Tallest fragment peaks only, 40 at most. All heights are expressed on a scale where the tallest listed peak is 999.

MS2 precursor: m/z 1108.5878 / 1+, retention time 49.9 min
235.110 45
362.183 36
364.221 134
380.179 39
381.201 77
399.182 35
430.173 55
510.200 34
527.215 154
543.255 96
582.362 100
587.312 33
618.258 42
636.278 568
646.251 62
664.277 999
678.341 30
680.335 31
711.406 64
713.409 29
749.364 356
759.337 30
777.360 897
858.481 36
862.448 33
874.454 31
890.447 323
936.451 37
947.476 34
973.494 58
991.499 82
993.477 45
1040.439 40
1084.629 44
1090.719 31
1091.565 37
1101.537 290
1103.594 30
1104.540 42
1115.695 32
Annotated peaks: 582.362 (y_5), 711.406 (y_6), 235.110 (b_2), 527.215 (b_4), 664.277 (b_5), 777.360 (b_6), 890.447 (b_7), 991.499 (b_8), 759.337 (b_6-H2O), 973.494 (b_8-H2O), 636.278 (a_5), 749.364 (a_6), 862.448 (a_7), 430.173 (int(YEH)), 543.255 (int(YEHI))
Likeliest peptide: SFYEHIITV [very high]
Modifications: none
Calculated monoisotopic mass: 1107.5601 Da
Mass error: +18.5 ppm
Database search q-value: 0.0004
Taxon: Homo sapiens
Neutral mass: 1107.581 Da
Residues the ladder does not order: S1-F2

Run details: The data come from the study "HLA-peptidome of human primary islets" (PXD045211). Sampled organism(s): Homo sapiens. Sample details: material: pancreatic islets; clinical group: non-diabetic donor; treatment: none (untreated); extract: HLA class I-bound peptides (W6/32 immunoprecipitation). Proteolytic digestion was not part of the sample preparation. Acquisition instrument: timsTOF SCP.